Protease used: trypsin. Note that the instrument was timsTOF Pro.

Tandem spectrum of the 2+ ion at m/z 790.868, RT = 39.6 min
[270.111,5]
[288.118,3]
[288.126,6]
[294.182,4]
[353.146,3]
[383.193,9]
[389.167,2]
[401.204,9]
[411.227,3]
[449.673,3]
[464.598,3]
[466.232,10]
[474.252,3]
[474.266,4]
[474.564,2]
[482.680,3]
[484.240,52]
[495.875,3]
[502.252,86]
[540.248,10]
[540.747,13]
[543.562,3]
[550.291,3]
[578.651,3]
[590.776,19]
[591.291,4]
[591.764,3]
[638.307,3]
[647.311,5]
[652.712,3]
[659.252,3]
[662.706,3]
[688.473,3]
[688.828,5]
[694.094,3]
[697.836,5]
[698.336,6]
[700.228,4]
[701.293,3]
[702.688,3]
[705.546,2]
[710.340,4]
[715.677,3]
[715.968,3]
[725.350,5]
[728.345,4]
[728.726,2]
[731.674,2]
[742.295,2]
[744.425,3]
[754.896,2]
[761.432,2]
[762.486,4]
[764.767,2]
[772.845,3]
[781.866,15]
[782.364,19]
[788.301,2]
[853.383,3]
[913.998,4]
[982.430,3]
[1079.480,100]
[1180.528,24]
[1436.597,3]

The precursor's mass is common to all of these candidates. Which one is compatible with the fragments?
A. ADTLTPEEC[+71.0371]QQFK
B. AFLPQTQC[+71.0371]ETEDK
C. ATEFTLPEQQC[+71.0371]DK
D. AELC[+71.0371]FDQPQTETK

A (ADTLTPEEC[+71.0371]QQFK).

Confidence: very high
Peak annotations: 270.111: b3-H2O | 288.118: b3 | 294.182: y2 | 383.193: b4-H2O | 401.204: b4 | 484.240: b5-H2O | 502.252: b5 | 540.248: y8++ | 540.747: y8++ iso1 | 550.291: y4 | 590.776: y9++ | 638.307: y10-H2O++ | 647.311: y10++ | 688.828: y11-H2O++ | 697.836: y11++ | 698.336: y11++ iso1 | 710.340: b7-H2O | 728.345: b7 | 781.866: p-H2O++ | 782.364: p-NH3++ | 853.383: y6 | 982.430: y7 | 1079.480: y8 | 1180.528: y9